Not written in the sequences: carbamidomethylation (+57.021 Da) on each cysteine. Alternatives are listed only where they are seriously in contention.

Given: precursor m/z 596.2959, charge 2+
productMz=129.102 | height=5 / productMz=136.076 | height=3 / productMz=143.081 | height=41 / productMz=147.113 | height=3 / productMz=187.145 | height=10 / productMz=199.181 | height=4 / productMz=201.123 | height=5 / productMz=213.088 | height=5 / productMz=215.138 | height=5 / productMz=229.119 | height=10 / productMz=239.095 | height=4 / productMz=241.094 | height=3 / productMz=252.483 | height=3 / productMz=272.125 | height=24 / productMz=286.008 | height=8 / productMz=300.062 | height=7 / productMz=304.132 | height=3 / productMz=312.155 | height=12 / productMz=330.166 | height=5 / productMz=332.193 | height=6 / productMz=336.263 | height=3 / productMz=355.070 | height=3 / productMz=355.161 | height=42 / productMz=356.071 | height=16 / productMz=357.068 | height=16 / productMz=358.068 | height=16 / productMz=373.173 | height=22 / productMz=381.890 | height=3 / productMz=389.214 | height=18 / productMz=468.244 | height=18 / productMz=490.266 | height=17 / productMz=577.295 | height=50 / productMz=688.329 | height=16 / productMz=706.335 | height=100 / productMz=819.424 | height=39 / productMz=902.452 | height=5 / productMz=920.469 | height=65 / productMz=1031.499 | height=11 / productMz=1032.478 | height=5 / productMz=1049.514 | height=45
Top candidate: [Carbamyl]-VETLESTGGGAK (0.80); alternatively something unlisted (0.20)
Measured neutral mass: 1190.577 Da
Ion assignments: 129.102 y1-H2O, 143.081 b1, 147.113 y1, 187.145 int TL-CO, 201.123 y2-NH3, 215.138 int TL, 272.125 b2, 312.155 int LES-H2O, 330.166 int LES, 332.193 y4, 355.161 b3-H2O, 373.173 b3, 389.214 y5, 468.244 b4-H2O, 490.266 y6, 577.295 y7, 688.329 y8-H2O, 706.335 y8, 819.424 y9, 902.452 y10-H2O, 920.469 y10, 1031.499 y11-H2O, 1032.478 y11-NH3, 1049.514 y11

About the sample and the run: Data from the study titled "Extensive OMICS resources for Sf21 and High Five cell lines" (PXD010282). The study covers Spodoptera frugiperda and Trichoplusia ni. The sample: strain: High Five; material: cells; extract: tryptic peptides, high pH reversed-phase prefractionated; method: MaxQuant Andromeda peak list, HCD FTMS. The digestion used trypsin. Fragment peaks have been charge-reduced to 1+ wherever their charge could be determined.